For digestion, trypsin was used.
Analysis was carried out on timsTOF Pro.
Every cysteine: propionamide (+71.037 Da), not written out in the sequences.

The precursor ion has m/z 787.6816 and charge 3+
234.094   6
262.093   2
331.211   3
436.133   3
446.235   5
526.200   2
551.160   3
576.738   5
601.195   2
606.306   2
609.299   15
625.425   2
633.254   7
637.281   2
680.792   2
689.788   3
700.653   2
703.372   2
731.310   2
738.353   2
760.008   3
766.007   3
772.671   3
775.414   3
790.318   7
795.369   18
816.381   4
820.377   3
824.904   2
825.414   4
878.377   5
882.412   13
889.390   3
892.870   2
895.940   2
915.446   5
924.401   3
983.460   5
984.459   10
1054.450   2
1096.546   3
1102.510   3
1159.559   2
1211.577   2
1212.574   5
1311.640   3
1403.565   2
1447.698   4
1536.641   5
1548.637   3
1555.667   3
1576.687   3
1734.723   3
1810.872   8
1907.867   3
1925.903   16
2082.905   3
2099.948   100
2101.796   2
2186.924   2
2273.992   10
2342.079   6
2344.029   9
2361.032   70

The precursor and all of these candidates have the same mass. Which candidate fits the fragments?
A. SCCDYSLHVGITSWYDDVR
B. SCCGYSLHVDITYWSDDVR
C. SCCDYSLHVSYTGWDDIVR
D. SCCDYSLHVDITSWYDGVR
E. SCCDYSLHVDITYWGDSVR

SCCDYSLHVDITSWYDGVR, listed as D. For the b and y ions, the match counts are 10 for A, 5 for B, 10 for C, 19 for D and 15 for E.

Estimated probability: 0.99
Identified fragments:
mz,ion
234.094,a2
331.211,y3
436.133,b3
446.235,y4
526.200,b8++
551.160,b4
609.299,y5
633.254,b10++
680.792,b11-H2O++
689.788,b11++
700.653,y17+++
731.310,b12-H2O++
795.369,y6
882.412,y7
983.460,y8
1096.546,y9
1211.577,y10
1447.698,y12
1548.637,b13-H2O
1734.723,b14-H2O
1810.872,y15
1907.867,y16-H2O
1925.903,y16
2082.905,y17-NH3
2099.948,y17
2186.924,b18
2273.992,y18
2361.032,precursor